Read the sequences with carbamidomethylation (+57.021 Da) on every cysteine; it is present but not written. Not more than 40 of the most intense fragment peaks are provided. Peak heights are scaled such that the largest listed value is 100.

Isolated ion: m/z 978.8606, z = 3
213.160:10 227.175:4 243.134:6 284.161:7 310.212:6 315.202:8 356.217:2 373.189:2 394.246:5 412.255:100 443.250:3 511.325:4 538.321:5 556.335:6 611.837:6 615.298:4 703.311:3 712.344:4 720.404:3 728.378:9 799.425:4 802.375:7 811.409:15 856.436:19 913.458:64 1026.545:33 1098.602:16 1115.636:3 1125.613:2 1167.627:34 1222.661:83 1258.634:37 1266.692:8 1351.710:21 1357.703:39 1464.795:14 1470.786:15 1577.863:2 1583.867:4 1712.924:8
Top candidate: VLETIKDDLACVIIEPVLGGAGCVPPAK
Match probability: 99%
Competing matches: n/a
Error: -0.2 ppm
Share of listed intensity explained: 86%
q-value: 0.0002
Order not fixed by the main ion series: V1-L2, E3-T4, K6-A10, G22-C23, P26-K28
Matched peaks:
mz,ion
412.255,y4
1222.661,y13
913.458,y10
1357.703,b12
1258.634,b11
1026.545,y11
1351.710,y14
856.436,y9
1098.602,b10
1470.786,b13
1464.795,y15
213.160,b2
728.378,y7
315.202,y3
1712.924,b15
310.212,int(PVL)
611.837,y13++
556.335,b5
243.134,int(LE)
538.321,b5-H2O
394.246,y4-H2O
227.175,int(II)
799.425,y8
511.325,y5
1583.867,b14
443.250,b4
1125.613,y12
356.217,int(IIE)
373.189,int(CVI)
1577.863,y16

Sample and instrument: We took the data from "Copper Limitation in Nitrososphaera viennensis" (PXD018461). The sample was obtained from Nitrososphaera viennensis EN76. Sample details: strain: EN76; material: cells; treatment: copper limitation (TETA chelator); time: 13 days; extract: TRIzol protein extract. Digest: trypsin. Tandem mass spectra were obtained on Q Exactive Plus. Where isotope peaks gave a fragment's charge, it was converted to its singly charged m/z.